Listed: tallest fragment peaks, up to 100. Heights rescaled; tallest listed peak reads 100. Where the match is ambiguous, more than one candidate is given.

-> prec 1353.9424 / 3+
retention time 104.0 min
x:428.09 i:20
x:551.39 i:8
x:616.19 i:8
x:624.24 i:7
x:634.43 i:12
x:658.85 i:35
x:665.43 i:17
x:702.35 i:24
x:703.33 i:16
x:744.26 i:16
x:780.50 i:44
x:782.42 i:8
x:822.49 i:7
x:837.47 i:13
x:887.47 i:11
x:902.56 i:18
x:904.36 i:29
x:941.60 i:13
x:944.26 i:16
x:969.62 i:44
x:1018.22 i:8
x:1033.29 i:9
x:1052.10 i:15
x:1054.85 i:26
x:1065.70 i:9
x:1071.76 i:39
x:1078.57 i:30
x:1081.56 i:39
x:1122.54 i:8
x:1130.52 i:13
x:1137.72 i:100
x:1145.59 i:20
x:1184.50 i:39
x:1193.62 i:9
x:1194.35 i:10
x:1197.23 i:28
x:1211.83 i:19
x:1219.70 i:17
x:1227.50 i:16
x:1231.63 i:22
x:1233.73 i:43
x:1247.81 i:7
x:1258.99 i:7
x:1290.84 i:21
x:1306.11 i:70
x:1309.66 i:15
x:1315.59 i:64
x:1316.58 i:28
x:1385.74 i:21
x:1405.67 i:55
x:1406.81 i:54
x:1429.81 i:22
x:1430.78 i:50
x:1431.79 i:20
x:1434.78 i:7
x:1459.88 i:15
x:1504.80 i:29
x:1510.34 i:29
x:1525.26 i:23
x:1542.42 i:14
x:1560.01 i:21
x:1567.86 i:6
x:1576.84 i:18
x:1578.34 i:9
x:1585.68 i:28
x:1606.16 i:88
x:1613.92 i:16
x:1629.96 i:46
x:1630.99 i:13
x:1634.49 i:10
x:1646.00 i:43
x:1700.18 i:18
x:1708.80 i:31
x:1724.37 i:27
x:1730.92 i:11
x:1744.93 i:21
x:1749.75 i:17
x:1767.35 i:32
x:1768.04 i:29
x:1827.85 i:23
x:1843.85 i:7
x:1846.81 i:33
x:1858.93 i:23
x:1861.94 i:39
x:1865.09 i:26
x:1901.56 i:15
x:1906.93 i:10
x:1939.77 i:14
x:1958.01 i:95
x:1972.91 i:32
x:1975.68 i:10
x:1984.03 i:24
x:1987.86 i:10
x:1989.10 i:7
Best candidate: VEIWHGGSWGTVC[Carbamidomethyl]DDSWDLDDAQVVC[Carbamidomethyl]QQLGC[Carbamidomethyl]GPALK picked at isotope +1 (confidence 0.80); alternatively VEIWHGGSWGTVC[Carbamidomethyl]DDSWDLDDAQ[Deamidated]VVC[Carbamidomethyl]QQLGC[Carbamidomethyl]GPALK (confidence 0.05)
Deamidation and a 13C precursor both add about 1 Da.
Protein: Scavenger receptor cysteine-rich type 1 protein M130 (CD163, Q86VB7); Location: 942-977; Precursor neutral mass: 4058.805 Da (M+1 peak)
Assignments, assuming the first: 428.09: y4; 665.43: b5; 702.35: y7; 1071.76: y10; 1231.63: y11; 1309.66: b12; 1315.59: b23++; 1405.67: b25-H2O++; 1429.81: y13; 1613.92: b28-H2O++; 1858.93: y17; 1865.09: b33++; 1906.93: y34-H2O++; 1972.91: b17

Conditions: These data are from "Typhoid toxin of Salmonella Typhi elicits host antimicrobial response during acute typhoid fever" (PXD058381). Species of origin: Homo sapiens. Sample conditions: material: blood plasma, immunodepleted of 14 abundant proteins. Protease used: trypsin. The instrument in this experiment was LTQ Orbitrap Elite; ions were fragmented by CID. Fragment m/z values are accurate only to about 0.5.